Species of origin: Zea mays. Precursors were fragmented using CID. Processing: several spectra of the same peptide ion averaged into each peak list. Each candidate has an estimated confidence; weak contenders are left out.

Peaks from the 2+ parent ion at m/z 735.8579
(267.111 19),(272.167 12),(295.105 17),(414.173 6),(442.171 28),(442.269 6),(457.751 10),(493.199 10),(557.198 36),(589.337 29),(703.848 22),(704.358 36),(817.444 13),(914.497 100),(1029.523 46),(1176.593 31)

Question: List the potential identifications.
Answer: M(+15.99)FFDPLDFGIPR 99%

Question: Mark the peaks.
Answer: 267.111 a2, 272.167 y2, 295.105 b2, 414.173 a3, 442.171 b3, 442.269 y4, 457.751 y8(2+), 493.199 b4-64, 557.198 b4, 589.337 y5, 703.848 p-64(2+), 704.358 y6, 817.444 y7, 914.497 y8, 1029.523 y9, 1176.593 y10